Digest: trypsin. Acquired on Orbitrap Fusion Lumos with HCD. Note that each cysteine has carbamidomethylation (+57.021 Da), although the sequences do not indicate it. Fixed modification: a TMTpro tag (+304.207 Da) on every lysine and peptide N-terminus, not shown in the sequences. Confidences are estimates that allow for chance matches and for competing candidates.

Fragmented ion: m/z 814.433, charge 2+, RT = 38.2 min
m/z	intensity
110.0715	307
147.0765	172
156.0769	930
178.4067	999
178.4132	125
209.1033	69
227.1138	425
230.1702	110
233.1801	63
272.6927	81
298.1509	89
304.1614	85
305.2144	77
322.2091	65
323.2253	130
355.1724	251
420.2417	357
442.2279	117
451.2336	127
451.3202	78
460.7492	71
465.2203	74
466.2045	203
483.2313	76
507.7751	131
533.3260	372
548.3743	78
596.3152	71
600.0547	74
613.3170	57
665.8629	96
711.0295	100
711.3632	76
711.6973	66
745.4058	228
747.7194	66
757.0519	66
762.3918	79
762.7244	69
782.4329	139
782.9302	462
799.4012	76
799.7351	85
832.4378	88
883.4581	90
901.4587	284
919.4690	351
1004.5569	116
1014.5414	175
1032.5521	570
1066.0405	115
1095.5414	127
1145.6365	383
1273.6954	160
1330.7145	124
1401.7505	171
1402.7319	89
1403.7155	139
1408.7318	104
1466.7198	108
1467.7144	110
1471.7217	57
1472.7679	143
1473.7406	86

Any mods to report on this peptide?
No modifications to list.

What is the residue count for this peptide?
A total of 13 residues.

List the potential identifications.
DLPDSSLIQGAAH (99%)

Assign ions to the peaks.
156.0769 y1+ | 227.1138 y2+ | 298.1509 y3+ | 355.1724 y4+ | 483.2313 y5+ | 596.3152 y6+ | 883.4581 y9+ | 1095.5414 y11+ | 420.2417 b1+ | 533.3260 b2+ | 745.4058 b4+ | 832.4378 b5+ | 919.4690 b6+ | 1032.5521 b7+ | 1145.6365 b8+ | 1273.6954 b9+ | 1330.7145 b10+ | 1401.7505 b11+ | 209.1033 y2-H2O+ | 466.2045 y5-NH3+ | 901.4587 b6-H2O+ | 1014.5414 b7-H2O+ | 1004.5569 a7+ | 613.3170 int PDSSLI | 110.0715 imm(H) | 305.2144 whole tag

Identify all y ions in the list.
y1, y2, y3, y4, y5, y6, y9 and y11.

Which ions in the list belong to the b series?
b1, b2, b4, b5, b6, b7, b8, b9, b10 and b11.

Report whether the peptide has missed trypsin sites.
No site was missed.